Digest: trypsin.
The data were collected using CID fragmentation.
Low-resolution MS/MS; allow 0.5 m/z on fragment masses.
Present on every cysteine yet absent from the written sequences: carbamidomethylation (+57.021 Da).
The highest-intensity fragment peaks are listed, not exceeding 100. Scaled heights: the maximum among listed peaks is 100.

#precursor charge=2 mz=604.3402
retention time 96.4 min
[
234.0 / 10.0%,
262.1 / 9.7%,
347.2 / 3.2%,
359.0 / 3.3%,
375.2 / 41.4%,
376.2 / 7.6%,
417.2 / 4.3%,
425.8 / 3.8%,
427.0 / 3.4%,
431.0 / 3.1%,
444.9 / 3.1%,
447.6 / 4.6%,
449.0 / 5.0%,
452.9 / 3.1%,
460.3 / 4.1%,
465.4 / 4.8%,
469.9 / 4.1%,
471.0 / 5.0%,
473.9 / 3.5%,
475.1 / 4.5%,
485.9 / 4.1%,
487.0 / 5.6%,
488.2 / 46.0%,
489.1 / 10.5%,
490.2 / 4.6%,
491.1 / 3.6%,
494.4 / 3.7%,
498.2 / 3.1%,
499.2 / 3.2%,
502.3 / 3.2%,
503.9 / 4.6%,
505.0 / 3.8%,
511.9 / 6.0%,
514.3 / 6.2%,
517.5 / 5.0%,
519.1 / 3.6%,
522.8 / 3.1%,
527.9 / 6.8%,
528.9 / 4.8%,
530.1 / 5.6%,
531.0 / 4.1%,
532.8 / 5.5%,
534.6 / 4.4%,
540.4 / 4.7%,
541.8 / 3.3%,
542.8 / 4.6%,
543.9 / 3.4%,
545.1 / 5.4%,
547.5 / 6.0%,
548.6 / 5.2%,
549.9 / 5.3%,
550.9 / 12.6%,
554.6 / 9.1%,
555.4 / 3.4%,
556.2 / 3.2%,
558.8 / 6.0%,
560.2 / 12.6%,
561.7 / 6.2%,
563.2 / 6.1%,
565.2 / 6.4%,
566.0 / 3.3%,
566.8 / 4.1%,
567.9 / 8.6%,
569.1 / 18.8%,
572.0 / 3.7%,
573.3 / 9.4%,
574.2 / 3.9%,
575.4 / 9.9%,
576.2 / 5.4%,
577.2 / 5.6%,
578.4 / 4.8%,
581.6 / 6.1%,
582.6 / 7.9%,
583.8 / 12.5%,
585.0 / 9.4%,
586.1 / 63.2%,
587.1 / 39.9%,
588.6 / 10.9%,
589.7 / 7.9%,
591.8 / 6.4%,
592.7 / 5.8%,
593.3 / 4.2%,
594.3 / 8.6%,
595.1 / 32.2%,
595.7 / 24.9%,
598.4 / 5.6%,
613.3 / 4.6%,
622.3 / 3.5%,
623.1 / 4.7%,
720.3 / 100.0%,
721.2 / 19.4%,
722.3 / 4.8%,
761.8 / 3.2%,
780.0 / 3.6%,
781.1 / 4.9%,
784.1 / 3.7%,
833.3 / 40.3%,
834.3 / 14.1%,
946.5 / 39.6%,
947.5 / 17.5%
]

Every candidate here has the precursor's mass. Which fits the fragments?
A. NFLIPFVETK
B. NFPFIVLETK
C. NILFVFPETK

A fits best.

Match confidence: highly likely
What each peak is:
| m/z | ion |
|---|---|
| 720.3 | y6 |
| 833.3 | y7 |
| 946.5 | y8 |
| 262.1 | b2 |
| 375.2 | b3 |
| 488.2 | b4 |
| 234.0 | a2 |
| 347.2 | a3 |
| 460.3 | a4 |
| 595.1 | precursor-H2O++ |
| 376.2 | b3 isotope |
| 489.1 | b4 isotope |
| 721.2 | y6 isotope |
| 834.3 | y7 isotope |
| 947.5 | y8 isotope |